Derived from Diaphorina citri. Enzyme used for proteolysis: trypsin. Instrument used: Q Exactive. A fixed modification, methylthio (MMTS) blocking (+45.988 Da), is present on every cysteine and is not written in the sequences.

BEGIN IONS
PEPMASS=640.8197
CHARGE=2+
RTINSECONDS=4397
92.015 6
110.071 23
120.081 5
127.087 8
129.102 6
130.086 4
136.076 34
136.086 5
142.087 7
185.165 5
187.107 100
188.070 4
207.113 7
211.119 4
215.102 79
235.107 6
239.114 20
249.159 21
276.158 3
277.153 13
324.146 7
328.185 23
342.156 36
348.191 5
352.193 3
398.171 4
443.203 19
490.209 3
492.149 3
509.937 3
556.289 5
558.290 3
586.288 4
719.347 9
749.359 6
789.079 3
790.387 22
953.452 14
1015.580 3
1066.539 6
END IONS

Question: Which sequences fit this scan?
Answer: DVLYAYITHW (99%)

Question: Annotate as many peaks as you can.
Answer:
mz,ion
110.07,immonium H
136.08,immonium Y
187.11,a2
207.11,internal YA-CO
211.12,internal TH-CO
215.10,b2
235.11,internal YA
239.11,internal TH
249.16,internal LY-CO
277.15,internal LY
324.15,y2-H2O
328.19,b3
342.16,y2
348.19,internal LYA
398.17,internal YAY
443.20,y3
556.29,y4
719.35,y5
790.39,y6
953.45,y7
1066.54,y8